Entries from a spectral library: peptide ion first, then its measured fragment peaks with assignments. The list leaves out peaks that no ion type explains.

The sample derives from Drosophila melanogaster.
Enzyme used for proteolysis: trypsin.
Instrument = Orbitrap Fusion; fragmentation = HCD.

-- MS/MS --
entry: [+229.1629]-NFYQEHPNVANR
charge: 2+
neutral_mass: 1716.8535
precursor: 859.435
[110.071,0.46] imm(H)
[158.092,0.12] y1-NH3
[175.119,0.57] y1
[212.103,0.41] int. PN
[230.170,0.84] intact tag
[235.119,0.12] int. HP
[267.108,0.09] int. EH
[272.135,0.08] y2-NH3
[311.171,0.32] int. PNV
[316.218,0.23] a1
[343.172,0.08] y3-NH3
[344.213,0.75] b1
[360.199,0.12] y3
[382.208,0.14] int. PNVA
[459.267,0.11] y4
[463.287,0.34] a2
[491.281,0.55] b2
[524.756,0.17] b6^2+
[556.283,0.16] y5-NH3
[573.312,0.09] y5
[626.349,0.16] a3
[630.304,0.34] b8^2+
[653.336,0.28] y6-NH3
[654.345,0.43] b3
[670.363,1.00] y6
[679.837,0.12] b9^2+
[754.409,0.16] a4
[782.403,0.49] b4
[790.394,0.13] y7-NH3
[807.421,0.62] y7
[850.427,0.10] p-H2O^2+
[850.920,0.31] p-NH3^2+
[883.450,0.23] a5
[911.446,0.92] b5
[936.463,0.22] y8
[1020.510,0.33] a6
[1031.479,0.10] b6-NH3
[1047.500,0.08] y9-NH3
[1048.503,0.45] b6
[1064.526,0.26] y9
[1227.580,0.29] y10
[1357.625,0.09] y11-NH3
[1374.651,0.30] y11
Assignment confidence: 99%

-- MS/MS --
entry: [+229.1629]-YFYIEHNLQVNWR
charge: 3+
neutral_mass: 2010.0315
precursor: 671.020
[110.071,1.00] imm(H)
[120.081,0.44] imm(F)
[136.075,0.29] imm(Y)
[159.091,0.15] imm(W)
[175.119,0.08] y1
[230.169,0.41] intact tag
[344.171,0.08] y2-NH3
[393.234,0.17] b1
[540.303,0.24] b2
[541.777,0.09] b6^2+
[574.310,0.10] y4
[702.367,0.07] y5
[703.366,0.34] b3
[815.451,0.09] y6
[816.451,0.20] b4
[929.497,0.11] y7
[930.493,0.11] y7 isotope
[945.490,0.19] b5
Assignment confidence: 99%

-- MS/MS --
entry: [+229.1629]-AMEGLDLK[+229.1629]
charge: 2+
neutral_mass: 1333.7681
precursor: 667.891
[230.170,1.00] intact tag
[273.212,0.23] a1
[301.208,0.33] b1
[376.276,0.25] y1
[432.248,0.14] b2
[489.359,0.64] y2
[533.293,0.13] a3
[561.291,0.19] b3
[604.386,0.15] y3
[618.312,0.25] b4
[774.493,0.18] y5
[846.422,0.66] b6
[959.507,0.13] b7
[1034.572,0.13] y7
Assignment confidence: 99%

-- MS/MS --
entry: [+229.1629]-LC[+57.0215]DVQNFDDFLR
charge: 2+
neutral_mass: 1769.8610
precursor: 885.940
[120.081,0.44] imm(F)
[158.092,0.12] y1-NH3
[175.119,0.69] y1
[230.170,1.00] intact tag
[235.107,0.05] int. FD-CO
[263.102,0.07] int. FD
[271.176,0.16] y2-NH3
[276.064,0.07] int. C[+57.0215]D
[288.203,0.08] y2
[315.259,0.25] a1
[343.254,0.25] b1
[378.129,0.08] int. FDD
[435.271,0.78] y3
[475.289,0.08] a2
[503.284,0.11] b2
[550.298,0.57] y4
[618.311,0.87] b3
[665.326,0.06] y5
[689.386,0.05] a4
[717.380,0.33] b4
[812.393,0.06] y6
[845.439,0.27] b5
[909.411,0.07] y7-NH3
[926.435,0.09] y7
[959.481,0.22] b6
[1037.469,0.06] y8-NH3
[1054.493,0.08] y8
[1153.562,0.41] y9
[1221.574,0.11] b8
[1268.588,0.11] y10
[1319.579,0.05] b9-NH3
[1336.602,0.28] b9
[1428.619,0.23] y11
[1483.675,0.05] b10
Assignment confidence: 99%

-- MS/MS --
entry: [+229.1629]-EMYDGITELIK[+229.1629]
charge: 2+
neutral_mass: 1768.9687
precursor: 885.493
[136.075,0.21] imm(Y)
[230.169,1.00] intact tag
[331.217,0.23] a1
[359.212,0.43] b1
[376.275,0.64] y1
[462.258,0.07] a2
[489.359,0.21] y2
[490.253,0.22] b2
[602.442,0.17] y3
[625.322,0.09] a3
[653.316,0.15] b3
[731.485,0.10] y4
[768.343,0.56] b4
[814.523,0.12] y5-H2O
[825.365,0.28] b5
[832.534,0.21] y5
[876.489,0.10] p-H2O^2+
[910.453,0.17] a6
[938.448,0.23] b6
[1002.638,0.27] y7
[1039.496,0.14] b7
[1117.664,0.09] y8
[1140.539,0.09] a8
[1150.526,0.09] b8-H2O
[1168.539,0.32] b8
[1280.733,0.06] y9
[1281.623,0.21] b9
[1394.705,0.13] b10
[1411.768,0.06] y10
Assignment confidence: 99%